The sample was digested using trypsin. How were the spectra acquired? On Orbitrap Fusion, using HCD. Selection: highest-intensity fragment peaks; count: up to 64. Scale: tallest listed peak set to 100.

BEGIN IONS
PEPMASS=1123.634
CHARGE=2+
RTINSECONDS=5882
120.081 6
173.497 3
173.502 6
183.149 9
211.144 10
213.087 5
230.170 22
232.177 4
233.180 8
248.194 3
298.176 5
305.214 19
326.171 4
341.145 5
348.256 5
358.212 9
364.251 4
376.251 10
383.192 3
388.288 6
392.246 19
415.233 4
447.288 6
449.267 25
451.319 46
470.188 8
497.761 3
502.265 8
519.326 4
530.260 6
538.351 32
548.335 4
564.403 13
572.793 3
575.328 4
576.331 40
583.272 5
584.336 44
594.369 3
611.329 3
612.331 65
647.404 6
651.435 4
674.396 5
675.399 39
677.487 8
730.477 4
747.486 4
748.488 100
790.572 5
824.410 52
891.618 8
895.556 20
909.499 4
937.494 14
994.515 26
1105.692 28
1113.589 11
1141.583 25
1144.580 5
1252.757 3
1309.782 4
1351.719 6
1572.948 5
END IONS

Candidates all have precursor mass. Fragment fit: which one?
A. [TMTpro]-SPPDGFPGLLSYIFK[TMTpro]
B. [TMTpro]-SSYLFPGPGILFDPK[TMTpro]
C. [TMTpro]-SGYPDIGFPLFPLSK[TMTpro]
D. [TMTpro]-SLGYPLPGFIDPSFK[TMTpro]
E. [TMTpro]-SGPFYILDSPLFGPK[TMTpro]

Option C, [TMTpro]-SGYPDIGFPLFPLSK[TMTpro]. How many b and y ions does each candidate match? 3 for A, 2 for B, 16 for C, 2 for D and 3 for E.

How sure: 0.99
Matched peaks: 120.081 is imm(F); 183.149 is int(PL-CO); 211.144 is int(PL); 213.087 is int(PD); 298.176 is int(PLS); 305.214 is cleaved tag; 326.171 is int(PDI); 358.212 is int(FPL); 364.251 is a_1; 383.192 is int(PDIG); 392.246 is b_1; 415.233 is int(IGFP); 449.267 is b_2; 451.319 is y_1; 530.260 is int(PDIGF); 538.351 is y_2; 584.336 is a_3; 612.331 is b_3; 651.435 is y_3; 730.477 is y_4-H2O; 748.488 is y_4; 824.410 is b_5; 895.556 is y_5; 909.499 is a_6; 937.494 is b_6; 994.515 is b_7; 1105.692 is y_7; 1113.589 is a_8; 1141.583 is b_8; 1252.757 is y_8; 1309.782 is y_9; 1351.719 is b_10